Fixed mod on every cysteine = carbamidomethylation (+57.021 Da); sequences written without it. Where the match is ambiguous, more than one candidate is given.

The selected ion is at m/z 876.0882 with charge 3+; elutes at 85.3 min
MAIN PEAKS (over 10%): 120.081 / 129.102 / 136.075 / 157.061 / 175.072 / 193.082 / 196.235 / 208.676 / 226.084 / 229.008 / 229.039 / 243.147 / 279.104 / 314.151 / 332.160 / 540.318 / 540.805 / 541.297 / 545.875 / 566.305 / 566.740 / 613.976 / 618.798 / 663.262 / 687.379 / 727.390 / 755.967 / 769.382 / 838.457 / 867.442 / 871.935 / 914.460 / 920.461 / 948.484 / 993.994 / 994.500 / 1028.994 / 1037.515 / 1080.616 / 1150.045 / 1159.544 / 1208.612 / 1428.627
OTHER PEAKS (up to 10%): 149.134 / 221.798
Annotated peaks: 120.081 is immonium F | 175.072 is y_2-18 | 193.082 is y_2 | 243.147 is b_2 | 314.151 is int. PFS-18 | 332.160 is int. PFS | 540.318 is b_5 | 540.805 is b_10^2 | 541.297 is int. PSKLD | 663.262 is int. PFESSD | 727.390 is b_13^2 | 871.935 is b_16^2 | 920.461 is b_17^2 | 993.994 is b_18^2 | 994.500 is b_18^2+i | 1028.994 is b_19-17^2 | 1037.515 is b_19^2 | 1080.616 is b_10 | 1159.544 is b_22-17^2
Potential peptides:
- KNPSLPSKLDPFESSDPFSSSSVSS | good, 90%
Mods: none
Elemental formula: C114H176N28O43
Mass error: -0.7 ppm
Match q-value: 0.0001
From protein: Epidermal growth factor receptor substrate 15-like 1 (EPS15L1, Q9UBC2)
Location: 694-718
Species: Homo sapiens
Stretches of unproven order: K1-N2, P3-L5, P6-D10, P11-E13, S14-D16, S20-V23

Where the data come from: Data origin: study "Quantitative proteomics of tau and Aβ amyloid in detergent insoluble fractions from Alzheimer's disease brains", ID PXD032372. This one is from Homo sapiens. Sample details: material: frontal cortex; clinical group: Alzheimer's disease. Proteolysis was carried out with Lys-N. The measurements used Orbitrap Eclipse as the mass spectrometer and HCD for fragmentation.